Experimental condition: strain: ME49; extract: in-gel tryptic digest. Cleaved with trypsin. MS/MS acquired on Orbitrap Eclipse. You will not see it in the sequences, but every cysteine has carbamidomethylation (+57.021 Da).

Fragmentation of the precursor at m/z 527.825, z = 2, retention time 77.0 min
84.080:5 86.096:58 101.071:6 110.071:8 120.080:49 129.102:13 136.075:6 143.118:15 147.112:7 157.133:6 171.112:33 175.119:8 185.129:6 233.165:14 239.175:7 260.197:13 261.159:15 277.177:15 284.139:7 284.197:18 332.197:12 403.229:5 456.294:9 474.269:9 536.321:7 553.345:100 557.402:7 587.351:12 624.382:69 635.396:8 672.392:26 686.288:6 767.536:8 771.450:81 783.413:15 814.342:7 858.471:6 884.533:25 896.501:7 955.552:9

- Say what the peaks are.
  y1 175.119
y4 456.294
y5 553.345
y5++ 277.177
y6 624.382
y7 771.450
y8 884.533
b2 171.112
b3 284.197
y5-NH3 536.321
a2 143.118
internal-AL-CO 157.133
internal-AL 185.129
internal-LF-CO 233.165
internal-LF 261.159
internal-ALF 332.197
immonium L/I 86.096
immonium F 120.080

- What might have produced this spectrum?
  VALFAPPALR
ID confidence: 0.99
Also possible: none in contention

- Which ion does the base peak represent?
  The ion observed at m/z 553.345 is y5. It represents the last 5 residues (PPALR), charge 1+.

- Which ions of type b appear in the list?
  b2 and b3.

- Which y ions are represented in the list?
  y1, y4, y5, y6, y7 and y8.

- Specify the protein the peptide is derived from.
  Enhancer of polycomb-like protein (TGME49_225000, S8EXA0), residues 227 to 236.